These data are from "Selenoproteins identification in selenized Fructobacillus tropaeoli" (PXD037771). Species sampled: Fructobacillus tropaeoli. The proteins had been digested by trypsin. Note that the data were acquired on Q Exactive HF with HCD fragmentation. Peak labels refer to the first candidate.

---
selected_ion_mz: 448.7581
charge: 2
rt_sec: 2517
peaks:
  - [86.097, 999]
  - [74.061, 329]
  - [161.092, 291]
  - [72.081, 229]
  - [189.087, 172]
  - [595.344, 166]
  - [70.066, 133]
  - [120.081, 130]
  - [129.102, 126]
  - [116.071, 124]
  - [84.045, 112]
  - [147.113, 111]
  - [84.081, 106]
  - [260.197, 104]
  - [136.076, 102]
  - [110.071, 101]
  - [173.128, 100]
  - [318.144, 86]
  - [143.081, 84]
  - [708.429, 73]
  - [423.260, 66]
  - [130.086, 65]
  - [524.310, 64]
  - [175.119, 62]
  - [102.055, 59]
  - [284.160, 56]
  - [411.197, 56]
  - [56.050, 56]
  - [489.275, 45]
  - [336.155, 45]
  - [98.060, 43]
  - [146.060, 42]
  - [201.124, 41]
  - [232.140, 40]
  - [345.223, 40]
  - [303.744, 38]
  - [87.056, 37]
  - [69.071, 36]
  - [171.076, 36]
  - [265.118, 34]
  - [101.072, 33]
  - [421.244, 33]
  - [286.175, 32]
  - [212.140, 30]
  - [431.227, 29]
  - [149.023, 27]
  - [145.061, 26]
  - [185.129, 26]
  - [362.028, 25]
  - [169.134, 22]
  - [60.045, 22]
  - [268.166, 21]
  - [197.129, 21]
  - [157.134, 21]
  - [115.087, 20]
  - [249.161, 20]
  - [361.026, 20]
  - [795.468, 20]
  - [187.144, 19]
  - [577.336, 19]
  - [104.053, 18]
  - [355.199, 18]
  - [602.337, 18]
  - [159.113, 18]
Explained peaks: imm L/I = 86.097 | a1+ = 74.061 | a2+ = 161.092 | b2+ = 189.087 | y5+ = 595.344 | y1-H2O+ = 129.102 | y1+ = 147.113 | imm K-NH3 = 84.081 | y2+ = 260.197 | imm Y = 136.076 | int. SI-CO = 173.128 | int. ATY-H2O = 318.144 | y6+ = 708.429 | y3+ = 423.260 | y1-NH3+ = 130.086 | y4+ = 524.310 | b3-H2O+ = 284.160 | int. ATY = 336.155 | int. SI = 201.124 | b2-H2O+ = 171.076 | int. TY = 265.118 | int. IAT = 286.175 | int. IA = 185.129 | imm S = 60.045 | int. IAT-H2O = 268.166 | int. IA-CO = 157.134 | y7+ = 795.468 | y5-H2O+ = 577.336 | b4-H2O+ = 355.199
Best hit: TSIATYLK (prob. 99%)
Elemental formula: C41H69N9O13
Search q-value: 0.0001
Measured neutral mass: 895.502 Da
Residues the ladder does not order: none